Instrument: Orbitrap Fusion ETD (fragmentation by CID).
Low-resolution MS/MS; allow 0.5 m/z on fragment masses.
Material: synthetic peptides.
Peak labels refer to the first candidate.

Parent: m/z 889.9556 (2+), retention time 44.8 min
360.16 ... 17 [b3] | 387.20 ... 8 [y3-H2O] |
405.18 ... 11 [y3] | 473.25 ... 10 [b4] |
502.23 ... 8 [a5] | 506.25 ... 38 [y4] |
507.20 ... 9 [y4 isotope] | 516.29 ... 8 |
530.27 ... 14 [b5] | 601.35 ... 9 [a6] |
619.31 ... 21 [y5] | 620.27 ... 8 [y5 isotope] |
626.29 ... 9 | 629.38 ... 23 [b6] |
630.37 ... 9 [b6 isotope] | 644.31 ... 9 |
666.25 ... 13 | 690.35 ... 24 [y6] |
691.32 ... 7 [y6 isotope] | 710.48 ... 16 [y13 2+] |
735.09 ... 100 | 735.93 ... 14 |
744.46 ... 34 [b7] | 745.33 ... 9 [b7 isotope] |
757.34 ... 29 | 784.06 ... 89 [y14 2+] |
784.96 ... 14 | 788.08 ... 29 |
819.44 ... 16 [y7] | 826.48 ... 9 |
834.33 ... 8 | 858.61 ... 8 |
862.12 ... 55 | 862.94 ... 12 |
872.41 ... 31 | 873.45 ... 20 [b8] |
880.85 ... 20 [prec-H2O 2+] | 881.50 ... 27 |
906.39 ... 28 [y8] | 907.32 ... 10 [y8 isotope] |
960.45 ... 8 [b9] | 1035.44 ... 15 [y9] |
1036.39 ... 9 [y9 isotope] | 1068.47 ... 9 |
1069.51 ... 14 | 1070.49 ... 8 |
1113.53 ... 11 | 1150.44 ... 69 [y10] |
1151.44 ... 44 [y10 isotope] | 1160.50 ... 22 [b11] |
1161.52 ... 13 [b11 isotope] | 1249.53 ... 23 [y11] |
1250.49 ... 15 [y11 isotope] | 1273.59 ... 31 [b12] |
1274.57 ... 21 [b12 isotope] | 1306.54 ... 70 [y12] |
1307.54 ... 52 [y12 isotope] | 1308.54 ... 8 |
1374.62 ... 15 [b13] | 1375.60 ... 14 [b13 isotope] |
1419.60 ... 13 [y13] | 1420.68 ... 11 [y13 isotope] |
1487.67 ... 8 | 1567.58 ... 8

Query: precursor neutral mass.
1777.897 Da [(m/z − 1.00728) × 2].

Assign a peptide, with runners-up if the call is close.
  VIFLGVDESEALTEEK	99%

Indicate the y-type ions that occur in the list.
y3, y4, y5, y6, y7, y8, y9, y10, y11, y12, y13 and y14.